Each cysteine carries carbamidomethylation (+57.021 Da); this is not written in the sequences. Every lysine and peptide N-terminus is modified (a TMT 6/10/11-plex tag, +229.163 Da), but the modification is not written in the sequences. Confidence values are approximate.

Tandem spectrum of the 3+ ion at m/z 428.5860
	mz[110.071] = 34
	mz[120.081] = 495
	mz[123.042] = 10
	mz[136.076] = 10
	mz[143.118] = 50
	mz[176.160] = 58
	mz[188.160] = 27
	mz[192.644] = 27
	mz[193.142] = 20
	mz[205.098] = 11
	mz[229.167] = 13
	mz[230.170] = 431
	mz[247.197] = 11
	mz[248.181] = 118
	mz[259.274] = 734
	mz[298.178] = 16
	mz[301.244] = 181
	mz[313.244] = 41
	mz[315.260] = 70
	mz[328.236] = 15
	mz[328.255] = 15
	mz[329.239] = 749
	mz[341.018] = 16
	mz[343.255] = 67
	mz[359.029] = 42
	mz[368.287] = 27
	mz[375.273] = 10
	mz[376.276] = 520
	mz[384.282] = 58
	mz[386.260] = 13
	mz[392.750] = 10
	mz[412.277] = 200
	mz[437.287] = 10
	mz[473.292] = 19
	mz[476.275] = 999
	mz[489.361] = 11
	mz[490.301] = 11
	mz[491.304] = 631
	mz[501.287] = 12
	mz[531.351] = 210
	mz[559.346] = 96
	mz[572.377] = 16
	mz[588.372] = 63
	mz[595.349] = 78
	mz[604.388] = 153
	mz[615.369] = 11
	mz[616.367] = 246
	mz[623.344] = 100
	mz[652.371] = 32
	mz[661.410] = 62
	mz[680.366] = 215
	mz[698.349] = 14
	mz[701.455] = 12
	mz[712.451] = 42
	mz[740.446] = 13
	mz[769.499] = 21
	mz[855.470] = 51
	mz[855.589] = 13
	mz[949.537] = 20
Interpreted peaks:
  376.276 y1 +K
  491.304 y2 +D
  604.388 y3 +L
  661.410 y4 +G
  329.239 b1 +V
  476.275 b2 +M(ox)
  623.344 b3 +F
  680.366 b4 +G
  473.292 y2-H2O
  412.277 b2-CH4SO
  559.346 b3-CH4SO
  616.367 b4-CH4SO
  301.244 a1
  595.349 a3
  652.371 a4
  205.098 internal FG
  120.081 immonium F
  230.170 cleaved tag
Best hit: VM(ox)FGLDK
Confidence in the match: secure
Calculated mass: 1282.7361 Da | Source protein: Surfactin synthase subunit 2 (srfAB, Q04747) | Organism: Bacillus subtilis | Residues the ladder does not order: none

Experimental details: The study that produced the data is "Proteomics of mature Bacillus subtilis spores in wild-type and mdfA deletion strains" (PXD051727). Source organism: Bacillus subtilis PY79. Sample details: strain: PY79; material: mature spores; extract: high pH reversed-phase peptide fraction; fraction: 6. The peptides result from digestion with trypsin. The data come from Orbitrap Fusion.